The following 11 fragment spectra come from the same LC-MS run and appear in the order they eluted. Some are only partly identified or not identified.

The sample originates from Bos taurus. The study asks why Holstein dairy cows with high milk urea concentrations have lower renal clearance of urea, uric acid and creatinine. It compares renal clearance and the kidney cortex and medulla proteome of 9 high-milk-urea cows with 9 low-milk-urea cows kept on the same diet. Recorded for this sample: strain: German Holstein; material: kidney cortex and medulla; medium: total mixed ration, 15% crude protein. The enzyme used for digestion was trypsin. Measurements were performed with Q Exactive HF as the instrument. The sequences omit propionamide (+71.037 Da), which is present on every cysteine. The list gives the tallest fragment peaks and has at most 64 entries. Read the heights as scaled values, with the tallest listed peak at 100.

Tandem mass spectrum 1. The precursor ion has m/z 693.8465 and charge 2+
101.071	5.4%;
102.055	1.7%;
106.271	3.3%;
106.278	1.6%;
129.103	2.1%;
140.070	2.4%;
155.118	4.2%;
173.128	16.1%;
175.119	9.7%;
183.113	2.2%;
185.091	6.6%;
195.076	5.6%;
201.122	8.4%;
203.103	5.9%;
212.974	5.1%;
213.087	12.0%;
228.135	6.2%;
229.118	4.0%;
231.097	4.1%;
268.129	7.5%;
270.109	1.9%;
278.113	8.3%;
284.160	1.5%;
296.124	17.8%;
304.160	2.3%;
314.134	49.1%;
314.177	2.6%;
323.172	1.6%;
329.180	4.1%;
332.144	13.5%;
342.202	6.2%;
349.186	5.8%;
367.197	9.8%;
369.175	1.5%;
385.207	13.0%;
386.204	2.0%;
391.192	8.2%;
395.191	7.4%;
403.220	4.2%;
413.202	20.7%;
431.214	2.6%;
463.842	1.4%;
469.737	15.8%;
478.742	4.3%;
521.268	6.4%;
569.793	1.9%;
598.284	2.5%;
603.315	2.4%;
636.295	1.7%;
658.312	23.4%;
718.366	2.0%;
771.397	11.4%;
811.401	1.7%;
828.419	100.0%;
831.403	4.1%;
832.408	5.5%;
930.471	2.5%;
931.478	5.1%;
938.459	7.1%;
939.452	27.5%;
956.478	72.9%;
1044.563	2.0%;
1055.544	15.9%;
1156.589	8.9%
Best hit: ETTVQGLD[Dehydrated]GLSER - highly likely, 85%
Interpreted peaks: Imm-Q at 101.071, a1 at 102.055, int. TV-CO at 173.128, y1 at 175.119, int. TV-H2O at 183.113, int. TV at 201.122, a2 at 203.103, b2-H2O at 213.087, int. VQ at 228.135, b2 at 231.097, int. GLD[Dehydrated] at 268.129, y2 at 304.160, b3-H2O at 314.134, int. TVQ at 329.180, b3 at 332.144, y7++ at 386.204, y3 at 391.192, a4 at 403.220, b4-H2O at 413.202, b4 at 431.214, y9-H2O++ at 469.737, y9++ at 478.742, y11-H2O++ at 569.793, b6-H2O at 598.284, y6 at 658.312, y7 at 771.397, y8 at 828.419, y9-H2O at 938.459, y9-NH3 at 939.452, y9 at 956.478, y10 at 1055.544, y11 at 1156.589

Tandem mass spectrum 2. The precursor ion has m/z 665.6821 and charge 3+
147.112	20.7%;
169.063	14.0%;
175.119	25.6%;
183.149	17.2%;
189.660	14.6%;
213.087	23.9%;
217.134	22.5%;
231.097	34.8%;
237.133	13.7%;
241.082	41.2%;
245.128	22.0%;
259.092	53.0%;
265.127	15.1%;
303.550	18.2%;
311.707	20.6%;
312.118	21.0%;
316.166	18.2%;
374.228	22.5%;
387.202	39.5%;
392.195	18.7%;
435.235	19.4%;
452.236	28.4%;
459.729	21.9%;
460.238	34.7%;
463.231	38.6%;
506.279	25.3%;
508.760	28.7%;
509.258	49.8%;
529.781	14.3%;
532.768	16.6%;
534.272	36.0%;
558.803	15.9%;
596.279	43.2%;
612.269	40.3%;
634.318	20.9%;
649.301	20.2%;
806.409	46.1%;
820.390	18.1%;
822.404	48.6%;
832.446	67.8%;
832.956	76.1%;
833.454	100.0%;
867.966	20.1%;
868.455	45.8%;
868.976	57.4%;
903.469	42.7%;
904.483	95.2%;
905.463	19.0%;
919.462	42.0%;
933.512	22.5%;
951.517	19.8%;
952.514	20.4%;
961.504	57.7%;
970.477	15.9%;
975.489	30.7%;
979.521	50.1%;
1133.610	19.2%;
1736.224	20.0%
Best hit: EEAPSLRPVP[Oxidation]PPISGGGYR - less likely, 15%; alternatively EEAPSLRPVPP[Oxidation]PISGGGYR - less likely, 10%; alternatively EEAPSLRPVPPP[Oxidation]ISGGGYR - less likely, 10%
Too few site-determining ions to place the modification firmly.
Interpreted peaks, taking the likeliest candidate: y1 at 175.119, a2 at 231.097, b2-H2O at 241.082, b2 at 259.092, b3-H2O at 312.118, y9++ at 452.236, y10++ at 508.760, y6 at 596.279, y8 at 806.409, y16++ at 833.454, y17++ at 868.976, y9 at 903.469, b9-H2O at 961.504, b9 at 979.521

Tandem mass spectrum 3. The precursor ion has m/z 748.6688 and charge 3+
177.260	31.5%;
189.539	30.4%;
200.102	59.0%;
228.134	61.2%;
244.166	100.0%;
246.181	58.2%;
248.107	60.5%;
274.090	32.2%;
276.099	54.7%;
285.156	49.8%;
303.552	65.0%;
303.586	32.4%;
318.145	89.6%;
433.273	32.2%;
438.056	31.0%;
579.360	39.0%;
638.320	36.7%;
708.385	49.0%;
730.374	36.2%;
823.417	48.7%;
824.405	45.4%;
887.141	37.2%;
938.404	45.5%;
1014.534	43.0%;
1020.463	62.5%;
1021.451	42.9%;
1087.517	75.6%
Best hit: TCFYAEQGGQTYDEGYLVK via the M+1 peak - highly likely, 85%
Interpreted peaks: y2 at 246.181, a2 at 248.107, b2 at 276.099, y5 at 579.360, y6 at 708.385, y7 at 823.417, y9 at 1087.517

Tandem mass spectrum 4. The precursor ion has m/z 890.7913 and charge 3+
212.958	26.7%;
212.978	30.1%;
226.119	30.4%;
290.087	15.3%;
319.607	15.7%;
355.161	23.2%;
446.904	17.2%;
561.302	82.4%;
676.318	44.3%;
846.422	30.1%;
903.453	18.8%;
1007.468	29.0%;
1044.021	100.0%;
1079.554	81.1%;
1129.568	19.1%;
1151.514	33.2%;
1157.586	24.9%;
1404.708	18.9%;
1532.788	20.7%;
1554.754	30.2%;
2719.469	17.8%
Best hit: LDQGVAPLAGTN[Deamidated]KETTVQGLDGLSER - more likely than not, 80%
Interpreted peaks: y5 at 561.302, y6 at 676.318, y8 at 846.422, y17++ at 903.453, y20++ at 1044.021, y21++ at 1079.554, y23++ at 1157.586, y13 at 1404.708, y14 at 1532.788

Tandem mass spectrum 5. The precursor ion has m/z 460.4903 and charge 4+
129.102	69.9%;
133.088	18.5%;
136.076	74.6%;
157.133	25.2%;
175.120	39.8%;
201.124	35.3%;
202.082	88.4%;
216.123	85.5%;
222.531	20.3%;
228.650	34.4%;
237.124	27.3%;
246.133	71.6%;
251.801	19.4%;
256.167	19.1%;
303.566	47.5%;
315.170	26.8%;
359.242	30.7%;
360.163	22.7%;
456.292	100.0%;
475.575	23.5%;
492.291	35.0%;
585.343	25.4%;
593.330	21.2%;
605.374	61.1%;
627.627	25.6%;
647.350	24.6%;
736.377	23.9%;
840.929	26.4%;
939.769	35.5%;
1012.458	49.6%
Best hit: FKLEESYDLQEPLAR via the M+1 peak - highly likely, 90%
Interpreted peaks: Imm-Y at 136.076, y1 at 175.120, y4++ at 228.650, b5-H2O++ at 315.170, y3 at 359.242, y4 at 456.292, y5 at 585.343, b5 at 647.350, b8 at 1012.458

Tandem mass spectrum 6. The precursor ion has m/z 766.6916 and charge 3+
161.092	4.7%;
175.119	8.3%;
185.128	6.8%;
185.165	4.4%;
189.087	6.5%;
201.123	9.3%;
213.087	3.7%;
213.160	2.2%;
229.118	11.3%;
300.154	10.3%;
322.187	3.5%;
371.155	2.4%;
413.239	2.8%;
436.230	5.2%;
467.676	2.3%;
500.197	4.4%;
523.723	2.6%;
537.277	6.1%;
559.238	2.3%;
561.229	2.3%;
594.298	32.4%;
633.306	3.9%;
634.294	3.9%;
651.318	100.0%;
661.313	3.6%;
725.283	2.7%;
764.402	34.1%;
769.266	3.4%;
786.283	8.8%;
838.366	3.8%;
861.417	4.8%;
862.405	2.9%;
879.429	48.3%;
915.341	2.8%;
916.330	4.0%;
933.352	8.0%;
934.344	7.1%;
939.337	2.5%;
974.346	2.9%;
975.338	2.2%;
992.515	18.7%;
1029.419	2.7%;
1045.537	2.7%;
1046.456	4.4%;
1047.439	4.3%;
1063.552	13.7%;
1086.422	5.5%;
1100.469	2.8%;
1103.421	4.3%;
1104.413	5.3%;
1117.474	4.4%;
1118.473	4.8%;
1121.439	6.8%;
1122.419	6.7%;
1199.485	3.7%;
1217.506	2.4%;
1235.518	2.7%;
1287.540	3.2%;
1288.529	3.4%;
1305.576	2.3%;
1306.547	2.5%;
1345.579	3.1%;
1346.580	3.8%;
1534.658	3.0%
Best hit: STPDGTEN[Deamidated]GDFLALDLGGTNFR - highly likely, 90%
Interpreted peaks: a2 at 161.092, y1 at 175.119, int. LA at 185.128, b2 at 189.087, int. LD-CO at 201.123, int. PD at 213.087, int. LD at 229.118, int. ALD at 300.154, y2 at 322.187, int. TPDG at 371.155, int. LALD at 413.239, y3 at 436.230, int. PDGTE at 500.197, y4 at 537.277, b6 at 559.238, y5 at 594.298, y6-H2O at 633.306, y6-NH3 at 634.294, y6 at 651.318, y7 at 764.402, b8-NH3 at 786.283, y8-H2O at 861.417, y8-NH3 at 862.405, y8 at 879.429, y9 at 992.515, y10-H2O at 1045.537, y10 at 1063.552, b11-H2O at 1104.413, b11 at 1122.419, b12-H2O at 1217.506, b13-H2O at 1288.529, b13 at 1306.547, b15 at 1534.658

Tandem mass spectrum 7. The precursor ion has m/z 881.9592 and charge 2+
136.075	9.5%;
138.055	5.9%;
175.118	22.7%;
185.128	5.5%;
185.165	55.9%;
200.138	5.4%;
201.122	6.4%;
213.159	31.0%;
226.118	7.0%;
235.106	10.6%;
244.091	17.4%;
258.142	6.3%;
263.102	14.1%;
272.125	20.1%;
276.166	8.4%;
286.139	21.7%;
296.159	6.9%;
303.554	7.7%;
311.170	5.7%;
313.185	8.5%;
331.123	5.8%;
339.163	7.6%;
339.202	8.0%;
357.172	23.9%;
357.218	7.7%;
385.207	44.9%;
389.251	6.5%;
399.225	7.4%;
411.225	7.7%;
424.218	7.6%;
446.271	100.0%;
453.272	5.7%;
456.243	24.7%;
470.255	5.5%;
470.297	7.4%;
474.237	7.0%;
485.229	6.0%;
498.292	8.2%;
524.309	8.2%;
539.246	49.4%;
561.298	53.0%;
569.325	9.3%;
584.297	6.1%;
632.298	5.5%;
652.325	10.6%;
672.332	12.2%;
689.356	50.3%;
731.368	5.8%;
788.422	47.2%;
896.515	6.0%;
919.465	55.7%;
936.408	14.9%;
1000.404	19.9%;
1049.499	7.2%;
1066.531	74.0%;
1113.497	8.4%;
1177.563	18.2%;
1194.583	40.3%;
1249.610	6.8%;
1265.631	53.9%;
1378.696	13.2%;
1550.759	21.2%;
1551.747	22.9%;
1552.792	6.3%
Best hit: IVGDLAQFMVQN[Deamidated]GLTR - almost certain, 99%
Interpreted peaks: y1 at 175.118, int. LA at 185.128, a2 at 185.165, b2 at 213.159, int. QN[Deamidated] at 244.091, int. VGD at 272.125, y2 at 276.166, int. GDL at 286.139, int. LAQ at 313.185, b4 at 385.207, y3 at 389.251, y4 at 446.271, a5 at 470.297, b5 at 498.292, y5 at 561.298, b6 at 569.325, y6-NH3 at 672.332, y6 at 689.356, y7 at 788.422, y8 at 919.465, y9-NH3 at 1049.499, y9 at 1066.531, y10-NH3 at 1177.563, y10 at 1194.583, y11 at 1265.631, y14 at 1550.759

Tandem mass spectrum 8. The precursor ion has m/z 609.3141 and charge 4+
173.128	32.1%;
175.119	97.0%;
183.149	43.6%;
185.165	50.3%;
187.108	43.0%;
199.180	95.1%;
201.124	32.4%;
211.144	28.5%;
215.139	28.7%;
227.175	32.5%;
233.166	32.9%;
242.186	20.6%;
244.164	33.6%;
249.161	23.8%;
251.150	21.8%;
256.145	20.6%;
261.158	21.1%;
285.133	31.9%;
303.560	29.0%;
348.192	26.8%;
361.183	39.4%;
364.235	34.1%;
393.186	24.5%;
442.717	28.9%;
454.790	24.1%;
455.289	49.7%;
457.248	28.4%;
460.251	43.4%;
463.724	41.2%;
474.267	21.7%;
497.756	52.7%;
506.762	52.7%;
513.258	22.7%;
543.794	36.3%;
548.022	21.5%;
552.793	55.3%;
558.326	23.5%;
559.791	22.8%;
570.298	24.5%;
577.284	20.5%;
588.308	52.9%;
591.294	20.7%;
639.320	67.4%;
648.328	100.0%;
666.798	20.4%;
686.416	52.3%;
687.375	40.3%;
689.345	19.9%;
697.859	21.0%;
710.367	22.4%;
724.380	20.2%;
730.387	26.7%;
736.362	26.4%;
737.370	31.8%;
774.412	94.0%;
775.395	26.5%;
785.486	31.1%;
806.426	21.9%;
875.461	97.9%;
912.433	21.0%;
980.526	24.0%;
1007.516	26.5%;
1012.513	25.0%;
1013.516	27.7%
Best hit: LLHGM[Oxidation]KDDIVPWHTSVQVADR via the M+1 peak - almost certain, 98%
Interpreted peaks: y1 at 175.119, int. SV at 187.108, a2 at 199.180, b2 at 227.175, int. LH at 251.150, y3 at 361.183, b3 at 364.235, y4 at 460.251, b8++ at 463.724, y9-H2O++ at 497.756, y9++ at 506.762, y5-H2O at 570.298, y5 at 588.308, y10-NH3++ at 591.294, y11-H2O++ at 639.320, y11++ at 648.328, y6 at 687.375, y12-NH3++ at 689.345, y12++ at 697.859, y19+++ at 736.362, y7 at 774.412, y8 at 875.461, y9 at 1012.513, y9 M+1 at 1013.516

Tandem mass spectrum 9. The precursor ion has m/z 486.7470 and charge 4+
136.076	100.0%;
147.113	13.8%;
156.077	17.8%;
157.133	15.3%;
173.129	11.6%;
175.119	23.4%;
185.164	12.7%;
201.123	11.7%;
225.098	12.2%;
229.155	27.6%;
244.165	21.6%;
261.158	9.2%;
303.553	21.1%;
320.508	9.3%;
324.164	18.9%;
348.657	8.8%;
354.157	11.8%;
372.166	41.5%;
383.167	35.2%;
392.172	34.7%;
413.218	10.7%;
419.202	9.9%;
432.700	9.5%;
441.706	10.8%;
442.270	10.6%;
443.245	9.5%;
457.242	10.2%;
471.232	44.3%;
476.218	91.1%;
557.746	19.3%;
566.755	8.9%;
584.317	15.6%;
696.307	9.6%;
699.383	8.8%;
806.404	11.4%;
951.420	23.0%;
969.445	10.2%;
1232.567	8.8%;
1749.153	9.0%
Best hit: RTHN[Deamidated]GESVSYLFSHVPL - more likely than not, 80%
Interpreted peaks: Imm-Y at 136.076, int. SH at 225.098, y2 at 229.155, int. LF at 261.158, b6++ at 348.657, int. FSH-H2O at 354.157, int. FSH at 372.166, b7-H2O++ at 383.167, b7++ at 392.172, b8-H2O++ at 432.700, b8++ at 441.706, int. FSHV at 471.232, b9-H2O++ at 476.218, b10-H2O++ at 557.746, b10++ at 566.755, b6 at 696.307, y6 at 699.383, b9-H2O at 951.420, b9 at 969.445

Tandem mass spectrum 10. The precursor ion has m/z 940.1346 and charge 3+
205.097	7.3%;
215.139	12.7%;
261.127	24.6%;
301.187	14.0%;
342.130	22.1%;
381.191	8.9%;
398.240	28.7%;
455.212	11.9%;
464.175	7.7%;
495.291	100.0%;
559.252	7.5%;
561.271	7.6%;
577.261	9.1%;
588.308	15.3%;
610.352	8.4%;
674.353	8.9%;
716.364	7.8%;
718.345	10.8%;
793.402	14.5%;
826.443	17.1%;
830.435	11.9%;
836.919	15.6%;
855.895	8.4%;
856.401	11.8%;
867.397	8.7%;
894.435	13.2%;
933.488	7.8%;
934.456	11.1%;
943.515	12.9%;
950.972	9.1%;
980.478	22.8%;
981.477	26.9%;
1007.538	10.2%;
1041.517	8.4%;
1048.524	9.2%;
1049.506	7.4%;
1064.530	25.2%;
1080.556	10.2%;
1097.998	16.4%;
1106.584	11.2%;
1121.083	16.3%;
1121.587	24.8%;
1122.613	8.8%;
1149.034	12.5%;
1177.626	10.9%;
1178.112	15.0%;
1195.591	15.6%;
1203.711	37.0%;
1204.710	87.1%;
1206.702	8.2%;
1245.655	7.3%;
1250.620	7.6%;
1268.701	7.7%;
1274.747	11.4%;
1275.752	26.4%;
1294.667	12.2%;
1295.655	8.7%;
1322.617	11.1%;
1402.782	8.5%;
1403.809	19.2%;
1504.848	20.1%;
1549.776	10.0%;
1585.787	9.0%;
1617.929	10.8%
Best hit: DGSGFLINLIDSPGHVDFSSEVTAALR via the M+1 peak - about even, 60%; alternatively DGSGFLIN[Deamidated]LIDSPGHVDFSSEVTAALR - less likely, 25%
Deamidation and a 13C precursor both add about 1 Da.
Interpreted peaks, taking the likeliest candidate: b5 at 464.175, b6-H2O at 559.252, b6 at 577.261, y13++ at 716.364, y15++ at 793.402, y16++ at 836.919, y17++ at 894.435, y9 at 933.488, b18-NH3++ at 934.456, y18++ at 950.972, y20++ at 1064.530, y10 at 1080.556, y21++ at 1121.083, y21++ M+1 at 1121.587, y22++ at 1177.626, y11 at 1195.591, y12 at 1294.667, y15 at 1585.787

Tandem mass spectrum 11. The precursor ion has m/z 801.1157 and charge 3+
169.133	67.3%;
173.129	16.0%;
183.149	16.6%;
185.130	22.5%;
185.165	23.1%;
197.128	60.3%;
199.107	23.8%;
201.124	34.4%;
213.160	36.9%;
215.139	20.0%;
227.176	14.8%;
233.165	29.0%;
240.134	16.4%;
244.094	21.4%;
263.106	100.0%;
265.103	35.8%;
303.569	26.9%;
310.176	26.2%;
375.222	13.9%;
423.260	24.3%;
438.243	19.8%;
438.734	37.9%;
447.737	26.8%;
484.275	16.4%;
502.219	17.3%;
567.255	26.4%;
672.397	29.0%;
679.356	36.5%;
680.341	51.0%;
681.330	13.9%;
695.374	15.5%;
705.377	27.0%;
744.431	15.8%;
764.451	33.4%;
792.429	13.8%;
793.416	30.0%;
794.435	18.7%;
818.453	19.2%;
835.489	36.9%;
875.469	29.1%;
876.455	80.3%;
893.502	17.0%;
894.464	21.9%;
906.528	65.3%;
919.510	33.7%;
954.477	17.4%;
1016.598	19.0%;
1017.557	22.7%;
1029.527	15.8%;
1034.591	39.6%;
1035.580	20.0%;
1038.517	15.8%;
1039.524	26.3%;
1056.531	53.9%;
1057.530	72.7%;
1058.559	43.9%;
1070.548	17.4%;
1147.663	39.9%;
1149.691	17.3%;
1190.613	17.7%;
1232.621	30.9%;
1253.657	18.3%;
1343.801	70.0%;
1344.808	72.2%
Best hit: HN[Deamidated]GTVGLLTYPVLQAADILLYK via the M+1 peak - highly likely, 90%
Interpreted peaks: int. PV-CO at 169.133, int. TV-CO at 173.129, int. VL-CO at 185.165, int. PV at 197.128, int. TV at 201.124, int. VL at 213.160, int. LT at 215.139, int. LL at 227.176, y2 at 310.176, y3 at 423.260, b9-H2O++ at 438.734, b9++ at 447.737, b6 at 567.255, y12++ at 672.397, b7 at 680.341, y6 at 764.451, b8 at 793.416, y7-NH3 at 818.453, y7 at 835.489, b17++ at 876.455, b9 at 894.464, y8 at 906.528, y9-H2O at 1016.598, y9-NH3 at 1017.557, y9 at 1034.591, b10-H2O at 1039.524, b10 at 1057.530, y10 at 1147.663, b12 at 1253.657, y12 at 1343.801, y12 M+1 at 1344.808